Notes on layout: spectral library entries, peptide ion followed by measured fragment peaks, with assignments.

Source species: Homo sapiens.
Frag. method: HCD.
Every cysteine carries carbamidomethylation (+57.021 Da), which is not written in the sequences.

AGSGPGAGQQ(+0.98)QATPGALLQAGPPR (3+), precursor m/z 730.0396
127.086[5%] internal GP-CO,129.102[4%],147.112[5%],155.081[17%] internal GP,167.081[7%],
175.118[8%] y1,226.117[28%] internal PGA,233.094[4%],242.149[4%] internal LQ,255.108[5%] b4-H2O,
272.170[4%] y2,283.138[7%] internal GPGA,311.206[9%],339.201[17%] internal PGAL,352.196[5%] y3-NH3,
357.119[4%],369.223[41%] y3,406.679[4%],409.182[4%] b6-H2O,424.288[5%],
426.244[41%] y4,427.189[4%] b6,443.184[4%] internal GQQ(+0.98)Q,452.283[8%] internal PGALL,462.205[6%],
470.707[5%],480.217[15%] b7-H2O,497.281[35%] y5,498.222[10%],498.292[7%],
506.227[6%],538.812[35%] y11(2+),556.749[5%],580.340[8%] internal PGALLQ,589.336[5%] y12(2+),
608.321[4%],625.340[46%] y6,651.381[4%],668.299[5%],669.300[5%],
683.310[5%] b9,720.876[6%],726.343[4%],738.422[45%] y7,739.434[13%],
794.335[6%] b10-H2O,812.353[7%] b10,848.078[6%],851.507[16%] y8,922.558[6%],
940.406[11%] b11,950.505[4%],979.563[17%] y10,983.513[13%],993.432[7%] b12-H2O,
1011.446[10%] b12,1076.618[100%] y11,1084.552[7%],1094.482[19%] b13-H2O,1112.494[19%] b13,
1114.508[4%],1177.658[6%] y12,1183.630[4%],1337.614[6%] b16
Assignment confidence: fairly high
Not ruled out: AGSGPGAGQ(+0.98)QQATPGALLQAGPPR [very low]

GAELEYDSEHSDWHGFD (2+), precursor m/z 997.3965
120.081[7%] F immonium,129.066[43%] b2,136.076[16%] Y immonium,175.119[18%],177.102[7%],
195.088[13%] internal HG,197.129[7%],209.140[6%],215.139[16%] internal EL-CO,225.124[7%] internal EL-H2O,
230.114[7%] a3,237.135[7%],243.134[28%] internal EL,258.109[100%] b3,283.145[17%],
293.113[11%] internal EY,311.140[9%],324.146[13%] internal WH,326.172[8%],342.130[9%],
342.167[6%],343.198[11%] a4,353.182[8%] b4-H2O,371.193[26%] b4,381.168[6%] internal WHG,
387.151[10%],455.215[6%],472.242[6%] a5,475.194[35%] y4,482.225[11%] b5-H2O,
500.236[11%] b5,526.205[7%] internal HSDW,556.201[7%],583.228[6%],603.244[7%],
661.273[17%] y5,671.231[6%],747.782[7%] y12(2+),776.301[9%] y6,834.286[8%],
863.333[18%] y7,932.469[6%],962.507[12%],963.336[10%],966.000[7%],
1000.391[19%] y8,1020.375[7%],1033.555[6%],1129.436[12%] y9,1131.463[7%] b10,
1147.597[6%],1149.413[7%],1157.429[7%],1214.447[7%],1216.468[22%] y10,
1315.521[6%],1331.493[22%] y11,1333.522[13%] b12,1494.555[27%] y12,1519.610[8%] b13,
1605.581[10%] y13-H2O,1606.621[6%],1623.600[20%] y13,1737.718[6%]
Assignment confidence: high

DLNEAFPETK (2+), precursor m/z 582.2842
101.071[10%],102.055[10%] E immonium,104.053[5%],110.072[11%],120.081[25%] F immonium,
129.066[5%],129.102[23%] y1-H2O,130.086[13%] y1-NH3,136.076[29%],141.102[5%],
143.118[5%],147.113[23%] y1,157.097[5%],157.134[7%],159.076[6%],
159.092[6%],171.113[5%],173.092[5%],173.129[11%],175.119[17%],
183.113[11%],185.092[6%],185.129[5%],185.165[6%],199.181[6%],
201.123[100%] a2,213.087[5%],215.139[5%],216.098[9%] internal NE-CO,226.082[8%] internal NE-H2O,
226.118[5%],227.103[11%] internal PE,227.175[6%],229.118[25%] b2,230.150[5%] y2-H2O,
242.150[7%],244.093[22%] internal NE,244.166[9%],248.161[24%] y2,288.203[6%],
293.113[5%],315.130[12%] internal NEA,328.150[9%] internal PET,343.162[8%] b3,456.246[9%] y4-H2O,
472.203[5%] b4,474.256[65%] y4,513.315[7%],544.346[5%],559.767[10%],
573.271[5%] prec-H2O(2+),621.324[24%] y5,692.365[23%] y6,697.353[8%],750.403[6%],
821.405[12%] y7,821.819[9%],822.321[10%],849.383[7%],873.481[5%],
918.420[8%] y8-NH3,935.445[21%] y8,962.472[5%],1049.513[8%]
Assignment confidence: high

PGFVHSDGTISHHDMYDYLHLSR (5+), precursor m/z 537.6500
110.072[100%] H immonium,120.081[8%] F immonium,136.076[61%] Y immonium,155.082[10%] b2,157.134[12%],
175.119[13%] y1,185.128[6%],225.099[6%] internal HS,251.150[8%] internal LH,253.093[8%] internal HD,
255.645[8%],256.651[41%] y4(2+),262.151[17%] y2,269.642[13%] b5(2+),299.062[12%],
302.150[20%] b3,370.672[8%] b7(2+),373.223[14%] a4,375.235[54%] y3,394.724[17%] y6(2+),
401.219[12%] b4,483.891[25%] y11(3+),496.560[8%] b14(3+),496.894[8%] b14(3+)+i,512.294[83%] y4,
534.051[9%] prec-H2O(5+),534.253[17%] prec-NH3(5+),534.452[12%] prec-NH3(5+)+i,534.653[8%] prec-NH3(5+)+2i,567.509[6%],
572.011[10%],580.326[7%],623.014[16%],625.380[20%] y5,632.937[14%] b17(3+),
633.271[24%] b17(3+)+i,633.615[8%],640.205[19%],643.297[13%],643.548[8%],
647.552[14%],647.800[22%] y10-H2O(2+),648.050[18%],649.306[9%],656.036[28%],
656.805[10%] y10(2+),657.305[10%] y10(2+)+i,662.219[9%],716.326[8%] y18(3+),716.661[13%] y18(3+)+i,
725.332[16%] y11(2+),741.251[9%],757.093[7%],762.343[7%],788.441[14%] y6,
837.880[6%],900.380[8%],903.471[12%] y7,940.398[6%],948.902[16%] b17(2+),
949.404[21%] b17(2+)+i,961.340[11%],1066.533[8%] y8,1080.510[6%] b11-H2O
Assignment confidence: high

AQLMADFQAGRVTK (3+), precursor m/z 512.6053
101.072[15%] Q immonium,104.053[24%] M immonium,110.072[19%],120.081[74%] F immonium,129.103[29%] y1-H2O,
130.087[20%] y1-NH3,133.043[15%],135.039[11%],136.076[60%],143.118[12%],
147.113[42%] y1,155.081[18%],157.134[15%],166.050[26%],169.134[33%],
171.113[13%],173.129[10%],175.090[13%],175.120[13%],183.077[48%] b2-NH3,
183.150[14%],185.092[16%],200.103[100%] b2,211.145[11%],213.088[12%],
217.138[38%],223.107[23%],228.135[34%],245.132[23%],248.160[13%] y2,
313.188[11%] b3,313.223[21%],318.112[21%] internal MAD,326.171[13%],413.744[65%],
428.263[37%],435.749[23%],453.763[20%] y8(2+),546.795[35%] y10(2+),560.351[22%] y5,
572.347[12%],612.316[26%] y11(2+),612.817[28%] y11(2+)+i,616.341[34%],631.390[48%] y6,
632.384[13%],668.857[29%] y12(2+),669.852[7%],672.314[12%],685.401[61%],
700.311[15%],701.313[17%],729.427[11%],742.418[11%] y7-NH3,759.447[23%] y7,
772.405[7%],773.422[15%],826.474[18%],855.500[13%],906.512[23%] y8,
912.538[23%],913.528[13%],1021.538[17%] y9,1092.586[28%] y10
Assignment confidence: high

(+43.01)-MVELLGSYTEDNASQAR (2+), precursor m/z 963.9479
120.080[3%],136.076[3%] Y immonium,147.059[7%] a1,175.054[28%] b1,175.119[9%] y1,
199.181[6%] internal LL-CO,201.123[3%] internal VE-CO,203.121[4%],214.118[7%],215.139[3%] internal EL-CO,
227.175[3%] internal LL,229.118[20%] internal VE,231.116[4%],243.134[4%] internal EL,244.165[2%],
246.127[3%] a2,246.156[8%] y2,262.139[4%],274.122[48%] b2,333.192[5%],
342.202[6%] internal VEL,355.232[2%],356.217[2%] internal ELL,360.159[10%],361.187[15%],
373.281[2%],374.214[4%] y3,375.169[5%] a3,377.167[4%],386.167[2%],
403.164[100%] b3,461.246[8%] y4,473.245[3%],474.271[5%],490.251[6%],
498.237[3%] b4-H2O,516.248[38%] b4,532.285[4%] y5,603.335[2%],615.411[3%],
629.334[5%] b5,646.326[24%] y6,761.352[8%] y7,838.325[2%],856.555[2%],
872.388[3%] y8-H2O,874.413[2%],890.395[10%] y8,920.517[4%],946.496[3%],
973.440[3%] y9-H2O,991.443[23%] y9,1046.457[2%],1114.645[2%],1154.508[18%] y10,
1198.582[2%],1241.539[21%] y11,1280.550[9%] y12-H2O,1298.560[70%] y12,1393.647[4%],
1411.646[28%] y13,1524.726[7%] y14,1525.753[4%],1543.615[2%]
Assignment confidence: high